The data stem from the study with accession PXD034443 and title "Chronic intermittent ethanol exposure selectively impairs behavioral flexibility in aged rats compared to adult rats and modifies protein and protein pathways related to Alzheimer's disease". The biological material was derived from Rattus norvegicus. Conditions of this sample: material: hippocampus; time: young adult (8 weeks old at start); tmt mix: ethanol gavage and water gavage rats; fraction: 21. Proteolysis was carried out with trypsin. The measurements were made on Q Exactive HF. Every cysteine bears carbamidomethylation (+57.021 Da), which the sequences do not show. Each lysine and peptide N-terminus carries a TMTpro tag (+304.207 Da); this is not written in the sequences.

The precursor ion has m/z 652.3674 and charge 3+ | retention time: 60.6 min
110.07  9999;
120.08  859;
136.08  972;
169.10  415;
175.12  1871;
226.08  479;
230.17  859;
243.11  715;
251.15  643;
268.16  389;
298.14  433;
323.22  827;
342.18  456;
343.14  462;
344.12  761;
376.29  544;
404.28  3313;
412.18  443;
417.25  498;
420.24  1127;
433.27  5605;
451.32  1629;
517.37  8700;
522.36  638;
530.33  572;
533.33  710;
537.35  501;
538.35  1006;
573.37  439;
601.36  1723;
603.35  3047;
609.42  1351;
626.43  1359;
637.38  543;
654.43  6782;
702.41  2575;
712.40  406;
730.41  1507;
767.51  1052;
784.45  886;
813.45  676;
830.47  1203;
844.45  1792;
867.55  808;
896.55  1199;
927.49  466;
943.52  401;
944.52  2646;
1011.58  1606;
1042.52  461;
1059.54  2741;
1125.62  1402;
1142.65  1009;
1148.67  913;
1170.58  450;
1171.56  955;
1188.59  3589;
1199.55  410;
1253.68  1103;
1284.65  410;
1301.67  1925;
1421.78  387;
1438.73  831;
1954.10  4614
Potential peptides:
1. VLHLEDNQVSVIER: confident, 99%
Modified residues: only the fixed ones
Molecular formula: C79[13C]7H144N22[15N]2O27
Error: -0.2 ppm
Matched intensity: 64%
Cleavages seen: 11 of 13
Source protein: Slit homolog 3 protein (Slit3, O88280)
Protein positions: 89-102
Species: Rattus norvegicus
Annotated peaks: y(1) = 175.12; y(3) = 417.25; y(5) = 603.35; y(6) = 702.41; y(7) = 830.47; y(8) = 944.52; y(9) = 1059.54; y(10) = 1188.59; y(11) = 1301.67; y(12) = 1438.73; b(1) = 404.28; b(2) = 517.37; b(3) = 654.43; b(4) = 767.51; b(5) = 896.55; b(6) = 1011.58; b(7) = 1125.62; b(8) = 1253.68; y(7)-17 = 813.45; y(8)-17 = 927.49; y(9)-17 = 1042.52; y(10)-18 = 1170.58; y(10)-17 = 1171.56; y(11)-17 = 1284.65; b(10)-18 = 1421.78; a(1) = 376.29; a(3) = 626.43; int. NQ = 243.11; int. LH = 251.15; int. NQV = 342.18; immonium H = 110.07